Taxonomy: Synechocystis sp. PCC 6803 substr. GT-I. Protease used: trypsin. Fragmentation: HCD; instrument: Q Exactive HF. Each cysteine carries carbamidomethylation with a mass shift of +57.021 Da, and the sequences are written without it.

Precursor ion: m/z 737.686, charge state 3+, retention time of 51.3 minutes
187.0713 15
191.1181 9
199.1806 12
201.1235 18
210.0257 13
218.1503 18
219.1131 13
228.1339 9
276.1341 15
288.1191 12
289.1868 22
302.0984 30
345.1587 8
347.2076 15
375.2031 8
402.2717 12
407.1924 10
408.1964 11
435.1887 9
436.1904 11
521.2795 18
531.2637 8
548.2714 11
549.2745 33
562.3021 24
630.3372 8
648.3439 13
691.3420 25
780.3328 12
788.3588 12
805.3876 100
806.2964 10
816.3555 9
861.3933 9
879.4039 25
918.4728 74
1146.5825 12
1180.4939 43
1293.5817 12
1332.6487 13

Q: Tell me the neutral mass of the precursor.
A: 2210.036 Da, i.e. (m/z − 1.00728) × 3.

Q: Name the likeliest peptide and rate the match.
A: FAGVSCTGVGEDIINECLAAK - near certain, 99%

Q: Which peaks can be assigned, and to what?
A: 805.3876 [y7]; 918.4728 [y8]; 1180.4939 [b12]; 302.0984 [internal GED]; 879.4039 [b9]; 691.3420 [y6]; 562.3021 [y5]; 289.1868 [y3]; 201.1235 [y2-NH3]; 218.1503 [y2]; 347.2076 [a4]; 276.1341 [b3]; 187.0713 [internal GE]; 1332.6487 [y12]; 219.1131 [b2]; 1293.5817 [b13]; 780.3328 [b8]; 1146.5825 [y10]; 788.3588 [y7-NH3]; 402.2717 [y4]; 191.1181 [a2]; 228.1339 [internal IN]; 861.3933 [b9-H2O]; 375.2031 [b4]; 345.1587 [internal CLA]

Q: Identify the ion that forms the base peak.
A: The peak at m/z 805.3876 is assigned to y7, which represents the last 7 residues (NECLAAK), charge 1+.

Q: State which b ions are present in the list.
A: b2, b3, b4, b8, b9, b12 and b13.

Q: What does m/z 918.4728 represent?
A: Peak at m/z 918.4728, assigned y8: the last 8 residues (INECLAAK), charge 1+.